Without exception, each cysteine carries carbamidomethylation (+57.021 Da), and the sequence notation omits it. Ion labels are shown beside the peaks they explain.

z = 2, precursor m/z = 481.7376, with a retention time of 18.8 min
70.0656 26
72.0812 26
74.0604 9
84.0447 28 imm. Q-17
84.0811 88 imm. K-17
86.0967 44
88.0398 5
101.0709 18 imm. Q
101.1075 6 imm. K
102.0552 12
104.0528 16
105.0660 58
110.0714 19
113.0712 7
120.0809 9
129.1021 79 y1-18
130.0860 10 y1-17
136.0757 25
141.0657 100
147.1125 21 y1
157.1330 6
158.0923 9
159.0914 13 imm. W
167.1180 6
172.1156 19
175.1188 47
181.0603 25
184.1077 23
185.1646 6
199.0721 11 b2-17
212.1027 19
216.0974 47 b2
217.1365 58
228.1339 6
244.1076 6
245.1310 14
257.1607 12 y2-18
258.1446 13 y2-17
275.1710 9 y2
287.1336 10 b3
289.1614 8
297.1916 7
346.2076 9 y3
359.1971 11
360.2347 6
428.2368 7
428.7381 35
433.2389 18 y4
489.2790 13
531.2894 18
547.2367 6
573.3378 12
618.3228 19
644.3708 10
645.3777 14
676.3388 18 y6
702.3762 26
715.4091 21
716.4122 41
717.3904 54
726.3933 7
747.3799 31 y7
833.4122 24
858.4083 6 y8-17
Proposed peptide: SQAGWSAQK (confident)
Modifications: none; Monoisotopic mass: 961.4617 Da; Error: -1.1 ppm; Cleavages seen: 6 of 8; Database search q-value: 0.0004; Protein match: General vesicular transport factor p115 (MEDL_51634, A0A8S3U061); Position in protein: 234-242; Taxon: Mytilus edulis; Precursor neutral mass: 961.461 Da

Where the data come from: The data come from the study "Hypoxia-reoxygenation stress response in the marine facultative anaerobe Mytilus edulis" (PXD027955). Sample organism: Mytilus edulis. The study tests how isolated mitochondria of the blue mussel respond to acute hypoxia-reoxygenation stress (10 min anoxia then 15 min reoxygenation) compared with normoxic controls. Enriched mitochondrial phosphoproteins were analysed by label-free LC-MS/MS in five biological replicates per condition. Conditions of this sample: material: digestive gland mitochondria; extract: phosphoprotein enrichment; treatment: normoxic control. Digest: trypsin. Run on Q Exactive.